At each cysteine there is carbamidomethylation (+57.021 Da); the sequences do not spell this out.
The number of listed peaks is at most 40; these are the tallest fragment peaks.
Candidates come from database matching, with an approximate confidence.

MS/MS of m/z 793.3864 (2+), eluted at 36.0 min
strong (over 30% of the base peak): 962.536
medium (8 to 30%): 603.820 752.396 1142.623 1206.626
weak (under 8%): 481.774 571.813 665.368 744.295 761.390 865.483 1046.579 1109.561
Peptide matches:
- YSEPM[Oxidation]PLSTELFR | confident
Modifications: oxidation on M5 | Chemical formula: C71H108N16O23S | Monoisotopic mass: 1584.7494 Da | Precursor error: +5.6 ppm | Share of listed intensity explained: 94% | Neutral mass: 1584.758 Da | Stretches of unproven order: Y1-E3, T9-R13
Labelled peaks: 962.536 [y8+]; 603.820 [y10++]; 1142.623 [y10-CH4SO+]; 1206.626 [y10+]; 752.396 [y6+]; 761.390 [p-CH4SO++]; 481.774 [y8++]; 865.483 [y7+]; 665.368 [y5+]; 1109.561 [y9+]

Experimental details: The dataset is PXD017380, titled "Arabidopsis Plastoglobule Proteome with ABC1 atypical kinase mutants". In terms of species, the sample is from Arabidopsis thaliana. Recorded for this sample: strain: Col-0; time: 2.5 weeks growth; medium: soil, 16 hour photoperiod. The protease used was trypsin. For these measurements the instrument was Q Exactive.